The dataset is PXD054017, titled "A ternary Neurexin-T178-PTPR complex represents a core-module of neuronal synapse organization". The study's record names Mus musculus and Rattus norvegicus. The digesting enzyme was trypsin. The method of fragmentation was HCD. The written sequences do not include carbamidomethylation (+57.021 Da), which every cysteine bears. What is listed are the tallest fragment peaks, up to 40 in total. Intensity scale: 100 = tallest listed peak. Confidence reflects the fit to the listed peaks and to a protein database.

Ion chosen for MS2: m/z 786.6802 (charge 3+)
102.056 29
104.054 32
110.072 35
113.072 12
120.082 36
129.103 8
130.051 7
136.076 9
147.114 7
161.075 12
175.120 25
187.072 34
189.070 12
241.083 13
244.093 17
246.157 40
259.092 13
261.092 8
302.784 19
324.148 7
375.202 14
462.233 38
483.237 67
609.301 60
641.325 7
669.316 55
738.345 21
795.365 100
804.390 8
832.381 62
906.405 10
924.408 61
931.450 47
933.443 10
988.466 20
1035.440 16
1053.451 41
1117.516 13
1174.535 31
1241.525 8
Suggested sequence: (+27.99)-AFVHWYVGEGMEEGEFSEAR
Posterior probability: 80%
Neutral mass: 2357.019 Da
Peaks accounted for: 175.120 -> y1, 246.157 -> y2, 375.202 -> y3, 462.233 -> y4, 609.301 -> y5, 738.345 -> y6, 795.365 -> y7, 924.408 -> y8, 1053.451 -> y9, 1241.525 -> y11, 483.237 -> b4, 669.316 -> b5, 832.381 -> b6, 931.450 -> b7, 988.466 -> b8, 1117.516 -> b9, 1174.535 -> b10, 906.405 -> y8-H2O, 1035.440 -> y9-H2O, 641.325 -> a5, 804.390 -> a6, 161.075 -> internal GM-CO, 187.072 -> internal GE, 189.070 -> internal GM, 241.083 -> internal EE-H2O, 244.093 -> internal GEG, 259.092 -> internal EE, 261.092 -> internal ME, 324.148 -> internal HW, 102.056 -> imm(E), 104.054 -> imm(M), 110.072 -> imm(H), 120.082 -> imm(F), 136.076 -> imm(Y)